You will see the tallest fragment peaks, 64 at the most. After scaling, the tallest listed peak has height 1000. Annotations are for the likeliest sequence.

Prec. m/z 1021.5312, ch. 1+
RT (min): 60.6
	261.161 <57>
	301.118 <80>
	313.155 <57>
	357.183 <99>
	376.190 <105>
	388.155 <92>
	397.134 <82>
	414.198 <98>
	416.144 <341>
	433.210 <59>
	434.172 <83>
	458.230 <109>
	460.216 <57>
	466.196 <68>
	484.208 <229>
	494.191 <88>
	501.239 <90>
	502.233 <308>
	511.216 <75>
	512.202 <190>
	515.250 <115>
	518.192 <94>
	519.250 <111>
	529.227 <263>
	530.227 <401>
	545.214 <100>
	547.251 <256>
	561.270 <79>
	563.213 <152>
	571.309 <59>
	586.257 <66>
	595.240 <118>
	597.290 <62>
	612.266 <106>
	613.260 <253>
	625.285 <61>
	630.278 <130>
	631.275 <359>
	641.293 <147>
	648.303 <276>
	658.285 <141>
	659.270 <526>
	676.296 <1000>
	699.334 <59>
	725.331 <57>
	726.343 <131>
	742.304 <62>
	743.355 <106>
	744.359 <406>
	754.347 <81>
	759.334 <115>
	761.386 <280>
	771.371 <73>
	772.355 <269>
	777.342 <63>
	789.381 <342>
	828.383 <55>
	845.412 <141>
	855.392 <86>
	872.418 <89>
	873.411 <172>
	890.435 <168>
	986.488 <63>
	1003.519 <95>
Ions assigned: 676.296 b6, 659.270 b6-NH3, 530.227 b5-NH3, 789.381 b7, 416.144 internal-DGNE, 761.386 a7, 648.303 a6, 772.355 b7-NH3, 547.251 b5, 873.411 b8-NH3, 890.435 b8, 658.285 b6-H2O, 458.230 internal-NELT, 743.355 y7-H2O, 376.190 b3, 357.183 internal-NEL, 414.198 internal-GNEL, 1003.519 p-H2O, 872.418 b8-H2O, 301.118 internal-GNE, 771.371 b7-H2O, 571.309 y5-H2O, 433.210 b4, 261.161 b2
Proposed peptide: FLDGNELTL
Confidence: 98%
Alternative assignments: nothing close
Molecular formula: C46H72N10O16
Intensity explained: 51%
Bond coverage: 7 of 8
Protein match: Chloride intracellular channel protein 1 (CLIC1, O00299)
Residues: 167-175
Taxon: Homo sapiens
Measured neutral mass: 1020.524 Da
Stretches of unproven order: F1-L2

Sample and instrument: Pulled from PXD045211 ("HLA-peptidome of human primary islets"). The sample is from Homo sapiens. Experimental condition: material: pancreatic islets; clinical group: non-diabetic donor; treatment: none (untreated); extract: HLA class I-bound peptides (W6/32 immunoprecipitation). Peptides analyzed as is, no protease digest. These spectra were measured on timsTOF SCP.